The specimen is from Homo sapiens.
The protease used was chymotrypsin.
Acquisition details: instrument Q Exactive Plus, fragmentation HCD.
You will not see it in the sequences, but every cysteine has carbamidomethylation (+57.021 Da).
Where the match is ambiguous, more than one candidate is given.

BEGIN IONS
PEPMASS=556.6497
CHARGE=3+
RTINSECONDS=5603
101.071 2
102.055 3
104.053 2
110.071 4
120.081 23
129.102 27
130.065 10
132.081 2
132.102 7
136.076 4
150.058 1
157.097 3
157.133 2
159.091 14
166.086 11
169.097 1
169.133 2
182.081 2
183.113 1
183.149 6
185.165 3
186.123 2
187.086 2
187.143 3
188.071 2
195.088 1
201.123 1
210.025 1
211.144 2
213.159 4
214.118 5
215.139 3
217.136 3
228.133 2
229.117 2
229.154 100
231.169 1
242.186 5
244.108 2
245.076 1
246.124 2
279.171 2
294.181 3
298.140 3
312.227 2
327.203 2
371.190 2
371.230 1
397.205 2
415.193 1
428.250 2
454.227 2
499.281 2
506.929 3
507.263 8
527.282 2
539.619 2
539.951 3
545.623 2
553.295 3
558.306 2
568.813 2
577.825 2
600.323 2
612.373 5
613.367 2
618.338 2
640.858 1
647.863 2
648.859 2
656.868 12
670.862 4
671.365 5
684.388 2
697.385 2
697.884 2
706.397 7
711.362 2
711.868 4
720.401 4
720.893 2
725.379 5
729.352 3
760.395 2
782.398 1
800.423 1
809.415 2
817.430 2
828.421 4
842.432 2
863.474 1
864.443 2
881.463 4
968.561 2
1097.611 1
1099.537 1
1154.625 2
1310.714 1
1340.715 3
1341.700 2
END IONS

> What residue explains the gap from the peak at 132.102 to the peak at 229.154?
That is a gap of 97.052, so it matches proline (P) (residue mass 97.053).

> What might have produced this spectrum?
LKEQIKLDEGWVPL (prob. 99%)

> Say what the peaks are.
101.07 = imm(Q) | 102.06 = imm(E) | 132.10 = y1 | 159.09 = imm(W) | 211.14 = y2-H2O | 229.15 = y2 | 242.19 = b2 | 371.19 = int EQI | 371.23 = b3 | 499.28 = b4 | 568.81 = b10-H2O++ | 577.83 = b10++ | 612.37 = b5 | 640.86 = y11-NH3++ | 670.86 = b11++ | 671.37 = b11++ 13C | 720.40 = b12++ | 968.56 = b8 | 1097.61 = b9 | 1154.63 = b10 | 1340.72 = b11

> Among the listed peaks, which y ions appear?
y1 and y2.